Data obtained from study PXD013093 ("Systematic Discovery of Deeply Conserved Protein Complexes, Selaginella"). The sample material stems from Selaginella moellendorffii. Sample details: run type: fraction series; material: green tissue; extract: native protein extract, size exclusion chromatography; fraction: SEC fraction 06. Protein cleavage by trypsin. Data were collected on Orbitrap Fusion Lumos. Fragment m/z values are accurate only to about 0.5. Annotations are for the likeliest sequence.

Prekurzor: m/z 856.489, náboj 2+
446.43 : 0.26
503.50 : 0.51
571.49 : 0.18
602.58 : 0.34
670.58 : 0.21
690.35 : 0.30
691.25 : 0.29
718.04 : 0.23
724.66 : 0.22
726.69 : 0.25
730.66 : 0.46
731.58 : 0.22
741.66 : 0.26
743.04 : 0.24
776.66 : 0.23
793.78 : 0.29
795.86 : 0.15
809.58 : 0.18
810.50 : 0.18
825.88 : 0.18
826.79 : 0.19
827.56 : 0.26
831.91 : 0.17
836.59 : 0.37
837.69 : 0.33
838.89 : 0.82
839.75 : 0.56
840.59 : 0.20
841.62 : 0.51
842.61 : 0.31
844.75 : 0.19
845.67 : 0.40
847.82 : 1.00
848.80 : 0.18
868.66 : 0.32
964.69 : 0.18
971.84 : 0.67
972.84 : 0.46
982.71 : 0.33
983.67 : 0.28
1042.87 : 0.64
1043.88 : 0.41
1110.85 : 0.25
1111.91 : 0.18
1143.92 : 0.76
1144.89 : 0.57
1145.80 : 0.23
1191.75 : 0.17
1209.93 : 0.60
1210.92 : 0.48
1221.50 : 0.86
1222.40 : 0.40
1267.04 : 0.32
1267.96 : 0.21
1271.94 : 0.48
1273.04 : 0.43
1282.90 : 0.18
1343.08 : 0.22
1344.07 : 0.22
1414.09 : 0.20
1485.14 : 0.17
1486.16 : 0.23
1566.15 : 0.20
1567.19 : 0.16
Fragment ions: {"446.43": "y4", "503.50": "y5 +G", "602.58": "y6 +V", "730.66": "y7 +Q", "971.84": "y9 +LQ", "1042.87": "y10 +A", "1143.92": "y11 +T", "1271.94": "y12 +Q", "1343.08": "y13 +A", "1414.09": "y14 +A", "1485.14": "y15 +A", "743.04": "y15²⁺", "670.58": "b7", "741.66": "b8 +A", "982.71": "b10 +LQ", "1110.85": "b11 +Q", "1209.93": "b12 +V", "1267.04": "b13 +G", "1566.15": "b16 +SVI", "724.66": "b8-NH3", "964.69": "b10-H2O", "847.82": "precursor-H2O²⁺", "731.58": "y7 13C", "972.84": "y9 13C", "1043.88": "y10 13C", "1111.91": "b11 13C", "1144.89": "y11 13C", "1210.92": "b12 13C", "1267.96": "b13 13C", "1273.04": "y12 13C", "1344.07": "y13 13C", "1567.19": "b16 13C"}
Top candidate: VQAAAQTALQQVGSVIK - firm
Mods: none | Theoretical neutral mass: 1710.9628 Da | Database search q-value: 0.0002